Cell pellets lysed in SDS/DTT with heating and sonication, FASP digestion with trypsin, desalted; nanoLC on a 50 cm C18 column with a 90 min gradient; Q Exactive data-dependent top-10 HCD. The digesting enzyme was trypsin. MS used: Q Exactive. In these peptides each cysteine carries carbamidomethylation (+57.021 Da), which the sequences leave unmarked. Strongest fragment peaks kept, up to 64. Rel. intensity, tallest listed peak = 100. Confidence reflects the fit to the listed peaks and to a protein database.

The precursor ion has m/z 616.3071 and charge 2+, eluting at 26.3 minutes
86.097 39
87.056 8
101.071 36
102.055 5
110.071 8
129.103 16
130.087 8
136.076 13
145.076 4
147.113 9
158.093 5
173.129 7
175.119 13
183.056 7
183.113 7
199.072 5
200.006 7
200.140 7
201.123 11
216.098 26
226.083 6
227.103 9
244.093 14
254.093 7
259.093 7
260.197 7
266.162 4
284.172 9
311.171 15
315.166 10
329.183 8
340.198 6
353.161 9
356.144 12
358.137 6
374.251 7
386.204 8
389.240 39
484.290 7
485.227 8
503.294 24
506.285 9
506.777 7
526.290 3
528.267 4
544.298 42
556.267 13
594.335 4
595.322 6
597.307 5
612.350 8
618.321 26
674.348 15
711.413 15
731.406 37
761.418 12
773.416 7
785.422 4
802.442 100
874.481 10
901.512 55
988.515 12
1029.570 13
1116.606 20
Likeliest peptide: NENYVQSLHK
Estimated probability: 0.99
Modifications: none | Chemical formula: C53H82N16O18 | Calculated mass: 1230.5993 Da | Precursor mass error: +0.3 ppm | Intensity explained: 31% | Protein match: Trk system potassium uptake protein TrkA (trkA, A0A0B7GYY9) | Location: 101-110 | Neutral mass: 1230.600 Da
Assigned peaks: {"86.097": "imm L/I", "101.071": "imm Q", "216.098": "a2", "129.103": "y1-18", "711.413": "y6", "244.093": "b2", "136.076": "imm Y", "988.515": "y8", "315.166": "VQS internal", "874.481": "y7", "147.113": "y1", "284.172": "y2", "110.071": "imm H", "130.087": "y1-17", "87.056": "a1", "612.350": "y5", "484.290": "y4", "595.322": "y5-17", "358.137": "b3", "226.083": "b2-18", "102.055": "imm E", "266.162": "y2-18", "594.335": "y5-18"}
Probably co-isolated: ISQVALDEARK [z=2] - b2 201.123, b3 329.183, y3 374.251, y4 503.294, y5 618.321, y6 731.406, y7 802.442, y8 901.512, y9 1029.570, y10 1116.606